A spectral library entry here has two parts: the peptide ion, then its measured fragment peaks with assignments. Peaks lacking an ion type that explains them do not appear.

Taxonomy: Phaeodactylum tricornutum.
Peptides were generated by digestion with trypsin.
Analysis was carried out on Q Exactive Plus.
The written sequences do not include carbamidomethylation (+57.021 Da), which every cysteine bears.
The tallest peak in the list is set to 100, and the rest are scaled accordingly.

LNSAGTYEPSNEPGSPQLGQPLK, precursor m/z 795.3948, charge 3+
1121.626  100% [y11]
880.520  84% [y8]
357.247  60% [y3]
428.175  52% [int EPSN]
561.316  32% [y11²⁺]
542.326  32% [y5]
655.412  28% [y6]
440.763  28% [y8²⁺]
242.112  27% [int PGS]
226.117  27% [int PQ]
299.134  26% [int PSN]
1024.574  26% [y10]
524.280  21% [int PQLGQ]
228.133  21% [b2]
281.123  16% [int PSN-H2O]
819.353  15% [b8-NH3]
202.081  14% [int NS]
818.362  13% [b8-H2O]
967.554  12% [y9]
244.091  12% [int NE]
183.148  11% [int PL-CO]
339.198  10% [int PQL]
293.111  10% [int YE]
690.310  10% [b7-NH3]
315.165  10% [b3]
836.372  9% [b8]
297.154  9% [b3-H2O]
226.082  9% [int NE-H2O]
211.106  9% [b2-NH3]
475.275  9% [y9-H2O²⁺]
185.091  8% [int PS]
467.220  8% [int PGSPQ]
580.306  7% [int PGSPQL]
211.142  7% [int PL]
Est. probability: 99%

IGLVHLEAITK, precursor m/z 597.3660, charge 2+
86.097  100% [imm(L/I)]
248.159  33% [y2]
129.102  32% [y1-H2O]
811.463  32% [y7]
147.112  29% [y1]
406.236  29% [y7²⁺]
284.196  28% [b3]
84.081  24% [imm(K-NH3)]
833.484  22% [b8]
674.405  21% [y6]
110.071  20% [imm(H)]
540.822  20% [y10²⁺]
130.086  19% [y1-NH3]
171.112  17% [b2]
455.769  13% [y8²⁺]
561.323  12% [y5]
520.323  11% [b5]
143.117  10% [a2]
451.227  9% [int HLEA]
251.149  9% [int HL]
910.533  9% [y8]
230.149  9% [y2-H2O]
432.280  8% [y4]
237.134  8% [int VH]
84.045  7% [imm(E-H2O)]
946.568  7% [b9]
633.407  7% [b6]
762.448  6% [b7]
492.328  5% [a5]
512.312  5% [y9²⁺]
350.217  5% [int LVH]
314.170  5% [int LEA]
102.055  4% [imm(E)]
380.191  4% [int HLE]
1080.641  4% [y10]
215.138  3% [int IT]
Est. probability: 99%

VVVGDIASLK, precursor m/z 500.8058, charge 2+
72.081  100% [imm(V)]
171.149  90% [a2]
199.143  42% [b2]
802.462  31% [y8]
703.395  19% [y7]
86.097  18% [imm(L/I)]
347.228  12% [y3]
418.264  9% [y4]
531.348  8% [y5]
272.123  6% [int VGD]
147.112  6% [y1]
129.102  6% [y1-H2O]
260.196  5% [y2]
357.176  4% [int GDIA]
286.138  3% [int GDI]
901.534  3% [y9]
646.375  3% [y6]
84.081  3% [imm(K-NH3)]
201.122  2% [int SL]
385.205  2% [int VGDI]
185.128  2% [int IA]
130.086  2% [y1-NH3]
157.097  2% [int VG]
784.451  2% [y8-H2O]
400.254  2% [y4-H2O]
254.149  1% [int IAS-H2O]
173.128  1% [int SL-CO]
298.212  1% [b3]
272.160  1% [int IAS]
Est. probability: 99%

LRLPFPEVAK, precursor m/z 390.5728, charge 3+
120.081  100% [imm(F)]
383.275  97% [b3]
86.097  73% [imm(L/I)]
227.102  51% [int PE]
129.102  38% [y1-H2O]
147.112  38% [y1]
543.311  37% [y5]
270.191  36% [b2]
84.081  26% [imm(K-NH3)]
272.159  24% [y5²⁺]
326.170  23% [int PEV]
218.149  23% [y2]
599.399  21% [a5]
317.217  20% [y3]
253.165  20% [b2-NH3]
130.086  18% [y1-NH3]
199.107  16% [int PE-CO]
355.280  14% [a3]
627.395  13% [b5]
397.207  10% [int PEVA]
446.258  9% [y4]
192.141  7% [b3²⁺]
240.668  6% [b4²⁺]
201.122  4% [y2-NH3]
229.117  4% [int EV]
101.107  3% [imm(K)]
200.139  3% [y2-H2O]
Est. probability: 99%